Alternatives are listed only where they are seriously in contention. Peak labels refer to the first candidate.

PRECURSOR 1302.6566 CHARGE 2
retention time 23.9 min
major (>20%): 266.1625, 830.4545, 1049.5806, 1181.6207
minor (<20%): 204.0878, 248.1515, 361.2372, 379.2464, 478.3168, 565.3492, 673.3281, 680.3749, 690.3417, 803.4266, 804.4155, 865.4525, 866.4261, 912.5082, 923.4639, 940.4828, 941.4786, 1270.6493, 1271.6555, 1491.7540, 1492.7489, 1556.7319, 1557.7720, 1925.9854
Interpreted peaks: 690.3417 -> y6 | 803.4266 -> y7 | 940.4828 -> y8 | 266.1625 -> b2 | 379.2464 -> b3 | 478.3168 -> b4 | 565.3492 -> b5 | 680.3749 -> b6 | 865.4525 -> b8 | 1049.5806 -> b10 | 673.3281 -> y6-NH3 | 923.4639 -> y8-NH3 | 1491.7540 -> y13-CH4SO | 248.1515 -> b2-H2O | 361.2372 -> b3-H2O | 1492.7489 -> y13-CH4SO isotope
Ranking:
- HKLVSDGQALPEM(+15.99)EIHLQTNAEK (prob. 0.90)
Mods: oxidation on M13
Theoretical neutral mass: 2603.3014 Da
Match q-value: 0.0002
Protein match: Heat shock protein 75 kDa, mitochondrial (TRAP1, Q12931)
Position in protein: 129-151

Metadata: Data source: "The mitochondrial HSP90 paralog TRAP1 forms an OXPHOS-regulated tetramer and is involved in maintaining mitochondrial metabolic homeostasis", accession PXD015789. The biological source of the sample is Homo sapiens. Sample details: strain: HEK293T; material: mitochondrial lysate pull-down; treatment: bait: TRAP1 wild type. Enzyme: trypsin. Instrument used: Q Exactive. Fragmentation used: HCD.